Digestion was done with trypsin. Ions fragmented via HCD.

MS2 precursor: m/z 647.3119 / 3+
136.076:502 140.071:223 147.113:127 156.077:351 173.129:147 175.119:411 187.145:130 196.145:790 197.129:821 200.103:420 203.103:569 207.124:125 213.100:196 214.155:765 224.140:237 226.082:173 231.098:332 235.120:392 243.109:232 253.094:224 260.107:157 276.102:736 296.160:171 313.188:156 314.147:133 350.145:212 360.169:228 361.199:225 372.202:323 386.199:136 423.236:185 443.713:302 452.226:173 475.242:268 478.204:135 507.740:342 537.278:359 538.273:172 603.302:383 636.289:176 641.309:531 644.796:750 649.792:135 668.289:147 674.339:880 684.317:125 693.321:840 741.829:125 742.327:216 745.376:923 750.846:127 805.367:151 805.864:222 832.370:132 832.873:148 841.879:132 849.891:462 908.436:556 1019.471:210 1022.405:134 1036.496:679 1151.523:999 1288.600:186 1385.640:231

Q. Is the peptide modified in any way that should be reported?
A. No modifications to list.

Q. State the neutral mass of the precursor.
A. Mass (neutral) 1938.914 Da, computed as (m/z − 1.00728) × 3.

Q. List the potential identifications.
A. QIAQNPHDQYAAQNWR
Conf.: 99%

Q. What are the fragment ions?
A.
* 136.08 = imm Y
* 175.12 = y_1
* 200.10 = int. AQ
* 207.12 = int. PH-CO
* 214.16 = a_2
* 224.14 = b_2-H2O
* 235.12 = int. PH
* 243.11 = int. QN
* 253.09 = int. HD
* 296.16 = b_3-NH3
* 313.19 = b_3
* 314.15 = int. AQN
* 350.15 = int. PHD
* 361.20 = y_2
* 386.20 = b_7-H2O++
* 423.24 = b_4-H2O
* 443.71 = b_8-H2O++
* 475.24 = y_3
* 478.20 = int. PHDQ
* 507.74 = b_9-H2O++
* 537.28 = b_5-H2O
* 603.30 = y_4
* 636.29 = y_10-NH3++
* 641.31 = parent-H2O+++
* 644.80 = y_10++
* 674.34 = y_5
* 684.32 = y_11-H2O++
* 693.32 = y_11++
* 741.83 = y_12-NH3++
* 742.33 = y_12-NH3++ M+1
* 745.38 = y_6
* 805.37 = y_13-H2O++
* 805.86 = y_13-NH3++
* 849.89 = y_14++
* 908.44 = y_7
* 1019.47 = y_8-NH3
* 1036.50 = y_8
* 1151.52 = y_9
* 1385.64 = y_11

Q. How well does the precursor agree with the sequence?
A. Referenced to the computed m/z of 647.3101, the error is +2.8 ppm.

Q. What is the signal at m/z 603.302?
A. m/z 603.302 is due to y_4, that is, the last 4 residues (QNWR), charge 1+.